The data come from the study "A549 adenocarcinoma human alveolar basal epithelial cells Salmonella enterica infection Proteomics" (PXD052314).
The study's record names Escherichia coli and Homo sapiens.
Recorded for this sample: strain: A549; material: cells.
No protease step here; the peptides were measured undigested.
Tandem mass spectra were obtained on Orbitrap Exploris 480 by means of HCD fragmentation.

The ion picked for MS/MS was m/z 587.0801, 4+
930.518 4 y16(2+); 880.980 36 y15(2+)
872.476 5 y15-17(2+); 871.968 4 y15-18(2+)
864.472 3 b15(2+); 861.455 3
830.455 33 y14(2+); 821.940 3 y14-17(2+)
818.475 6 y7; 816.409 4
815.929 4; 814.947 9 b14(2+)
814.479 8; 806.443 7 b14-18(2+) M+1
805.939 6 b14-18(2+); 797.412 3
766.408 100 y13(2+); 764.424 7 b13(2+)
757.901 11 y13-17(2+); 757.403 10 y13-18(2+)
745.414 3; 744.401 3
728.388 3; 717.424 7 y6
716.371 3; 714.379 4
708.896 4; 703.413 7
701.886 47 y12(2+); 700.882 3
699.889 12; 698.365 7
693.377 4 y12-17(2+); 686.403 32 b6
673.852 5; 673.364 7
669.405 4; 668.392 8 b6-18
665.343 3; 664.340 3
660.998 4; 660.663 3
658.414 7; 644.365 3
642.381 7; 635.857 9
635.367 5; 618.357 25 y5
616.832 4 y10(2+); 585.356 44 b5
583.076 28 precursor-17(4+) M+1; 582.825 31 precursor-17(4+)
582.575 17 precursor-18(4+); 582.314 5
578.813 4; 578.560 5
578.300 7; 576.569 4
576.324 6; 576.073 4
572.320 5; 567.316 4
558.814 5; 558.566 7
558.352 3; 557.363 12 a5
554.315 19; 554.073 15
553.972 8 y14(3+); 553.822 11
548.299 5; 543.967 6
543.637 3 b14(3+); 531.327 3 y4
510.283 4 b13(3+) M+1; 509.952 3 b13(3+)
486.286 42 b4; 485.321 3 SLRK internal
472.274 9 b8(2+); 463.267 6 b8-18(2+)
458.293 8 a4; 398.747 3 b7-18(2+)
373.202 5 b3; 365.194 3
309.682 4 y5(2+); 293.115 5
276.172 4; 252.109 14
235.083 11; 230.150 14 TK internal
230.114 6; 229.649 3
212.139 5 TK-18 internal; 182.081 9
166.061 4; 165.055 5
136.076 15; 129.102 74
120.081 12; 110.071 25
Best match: RICIVTKEGIREETVSLRKD, 99%
Bonds covered: 11 of 19; Protein: Proteasome subunit beta type-1 (PSMB1, P20618); Location: 222-241; Neutral mass: 2344.291 Da